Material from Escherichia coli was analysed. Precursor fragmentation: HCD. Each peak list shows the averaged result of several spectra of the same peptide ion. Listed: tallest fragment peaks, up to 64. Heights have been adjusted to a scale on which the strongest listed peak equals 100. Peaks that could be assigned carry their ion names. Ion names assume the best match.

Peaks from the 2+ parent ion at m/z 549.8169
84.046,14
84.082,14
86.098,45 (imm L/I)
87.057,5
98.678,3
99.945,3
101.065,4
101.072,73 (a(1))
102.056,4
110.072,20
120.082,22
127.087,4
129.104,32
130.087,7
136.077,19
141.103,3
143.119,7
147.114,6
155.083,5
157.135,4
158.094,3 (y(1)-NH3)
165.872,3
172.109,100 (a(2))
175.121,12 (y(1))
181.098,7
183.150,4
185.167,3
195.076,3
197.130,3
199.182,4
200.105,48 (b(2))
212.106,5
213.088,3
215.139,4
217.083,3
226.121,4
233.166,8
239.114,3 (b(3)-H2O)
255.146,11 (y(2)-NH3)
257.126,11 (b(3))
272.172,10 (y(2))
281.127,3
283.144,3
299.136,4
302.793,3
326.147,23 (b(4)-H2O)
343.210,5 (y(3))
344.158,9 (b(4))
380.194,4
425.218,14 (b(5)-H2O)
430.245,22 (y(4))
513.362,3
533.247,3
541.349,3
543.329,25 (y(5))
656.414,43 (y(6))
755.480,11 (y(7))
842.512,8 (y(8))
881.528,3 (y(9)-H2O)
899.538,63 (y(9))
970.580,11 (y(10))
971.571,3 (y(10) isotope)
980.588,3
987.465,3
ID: [Carbamidomethyl]-AAGSVLISAPR
Assignment confidence: 0.99
Molecular formula: C47H83N15O15 | Cleavages seen: 10 of 10 | Source protein: Cell division protein ZapD (zapD, P36680) | Protein positions: 97-107 | Protein's organism: Escherichia coli | Stretches of unproven order: none